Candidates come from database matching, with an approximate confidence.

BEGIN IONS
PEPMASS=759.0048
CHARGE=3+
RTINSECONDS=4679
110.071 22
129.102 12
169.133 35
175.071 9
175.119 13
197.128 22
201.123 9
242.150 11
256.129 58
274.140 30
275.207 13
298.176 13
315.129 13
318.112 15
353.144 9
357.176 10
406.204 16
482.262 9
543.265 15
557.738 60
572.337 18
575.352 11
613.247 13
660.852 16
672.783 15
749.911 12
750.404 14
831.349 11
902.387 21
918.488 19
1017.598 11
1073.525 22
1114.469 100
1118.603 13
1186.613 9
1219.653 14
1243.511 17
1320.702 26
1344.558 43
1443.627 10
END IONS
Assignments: {"175.119": "y1 +R", "406.204": "y4 +SSG", "543.265": "y5 +H", "831.349": "y7 +C[Carbamidomethyl]Q", "902.387": "y8 +A", "1114.469": "y10 +PD", "557.738": "y10++", "1243.511": "y11 +E", "1344.558": "y12 +T", "672.783": "y12++", "1443.627": "y13 +V", "175.071": "b2 +SS", "274.140": "b3 +V", "256.129": "b3-H2O", "201.123": "internal VT", "242.150": "internal LQ", "315.129": "internal QDA", "318.112": "internal DAM", "357.176": "internal LQD", "110.071": "H immonium"}
Candidate: SSVLQDAMVTEPDAC[Carbamidomethyl]QHSSGR
Probability correct: 0.99
Modified residues: carbamidomethylation on C15
Chemical formula: C90H147N29O36S2
Calculated monoisotopic mass: 2274.0005 Da
Share of listed intensity explained: 62%
Bond coverage: 11 of 20
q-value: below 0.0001
Source protein: A-kinase anchor protein 13 (Akap13, E9Q394)

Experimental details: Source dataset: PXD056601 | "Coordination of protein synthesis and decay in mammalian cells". The sample comes from Mus musculus. Cleavage enzyme: trypsin. The instrument in this experiment was Orbitrap Exploris 480; ions were fragmented by HCD.